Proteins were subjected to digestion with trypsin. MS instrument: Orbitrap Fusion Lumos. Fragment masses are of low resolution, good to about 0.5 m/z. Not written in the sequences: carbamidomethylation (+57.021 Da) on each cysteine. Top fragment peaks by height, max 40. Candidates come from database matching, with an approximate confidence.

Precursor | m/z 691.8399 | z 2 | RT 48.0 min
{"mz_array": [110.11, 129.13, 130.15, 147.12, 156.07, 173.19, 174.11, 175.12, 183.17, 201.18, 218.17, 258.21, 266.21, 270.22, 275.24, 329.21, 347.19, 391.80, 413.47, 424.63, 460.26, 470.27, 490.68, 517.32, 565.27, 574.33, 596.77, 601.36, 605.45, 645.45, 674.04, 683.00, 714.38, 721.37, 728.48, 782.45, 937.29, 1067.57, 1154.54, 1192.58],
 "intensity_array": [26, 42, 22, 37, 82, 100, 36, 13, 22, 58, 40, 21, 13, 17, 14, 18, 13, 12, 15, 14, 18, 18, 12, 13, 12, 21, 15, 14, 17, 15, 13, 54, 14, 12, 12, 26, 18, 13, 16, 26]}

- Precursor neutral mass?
  1381.665 Da, calculated as (m/z − 1.00728) × 2.

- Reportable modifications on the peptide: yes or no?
  Yes, acetylation on the N-terminus.

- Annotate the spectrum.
  147.12 y1 | 218.17 y2 | 347.19 y3 | 517.32 y5 | 645.45 y6 | 782.45 y7 | 391.80 y7(2+) | 1067.57 y10 | 1154.54 y11 | 601.36 b5 | 937.29 b8 | 129.13 y1-H2O | 329.21 y3-H2O | 470.27 b4-H2O | 201.18 a1 | 460.26 a4 or b8-H2O(2+) | 683.00 prec-H2O(2+) | 110.11 H immonium

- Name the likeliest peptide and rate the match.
  (ac)-WSDGLHQAVEAK (0.90)

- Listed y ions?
  y1, y2, y3, y5, y6, y7, y10 and y11.

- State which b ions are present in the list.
  b5 and b8.

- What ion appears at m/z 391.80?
  That peak, m/z 391.80, is y7(2+): the last 7 residues (HQAVEAK), charge 2+.

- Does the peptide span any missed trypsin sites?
  Missed sites: 0.